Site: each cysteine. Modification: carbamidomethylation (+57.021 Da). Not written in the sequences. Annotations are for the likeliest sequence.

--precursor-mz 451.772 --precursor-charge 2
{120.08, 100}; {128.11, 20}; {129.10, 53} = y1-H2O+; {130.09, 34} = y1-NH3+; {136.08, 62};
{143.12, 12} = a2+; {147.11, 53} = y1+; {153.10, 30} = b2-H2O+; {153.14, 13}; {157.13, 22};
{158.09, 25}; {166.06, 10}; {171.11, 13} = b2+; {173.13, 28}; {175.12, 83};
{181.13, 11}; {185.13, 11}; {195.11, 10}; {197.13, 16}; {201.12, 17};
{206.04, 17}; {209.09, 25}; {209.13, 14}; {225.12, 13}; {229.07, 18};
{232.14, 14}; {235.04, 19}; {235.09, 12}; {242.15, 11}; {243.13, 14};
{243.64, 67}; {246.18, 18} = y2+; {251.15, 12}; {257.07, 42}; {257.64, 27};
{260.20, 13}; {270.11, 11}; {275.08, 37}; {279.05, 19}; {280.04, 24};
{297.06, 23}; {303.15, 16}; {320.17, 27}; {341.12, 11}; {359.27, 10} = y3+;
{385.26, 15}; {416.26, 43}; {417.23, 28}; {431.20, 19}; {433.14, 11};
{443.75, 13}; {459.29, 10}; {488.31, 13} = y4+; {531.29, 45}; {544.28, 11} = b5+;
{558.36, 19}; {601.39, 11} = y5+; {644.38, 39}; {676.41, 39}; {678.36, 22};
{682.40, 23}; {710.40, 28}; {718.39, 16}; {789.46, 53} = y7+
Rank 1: IGMIEIVK
Est. probability: 0.99
Mods: none
Molecular formula: C41H75N9O11S
Protein's organism: Homo sapiens
Measured neutral mass: 901.529 Da
Order not shown by the fragments: none

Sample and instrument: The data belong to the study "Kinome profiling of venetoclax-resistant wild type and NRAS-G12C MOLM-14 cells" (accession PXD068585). Sampled organism(s): Homo sapiens. Digestion enzyme: trypsin. Acquisition: HCD on Q Exactive HF.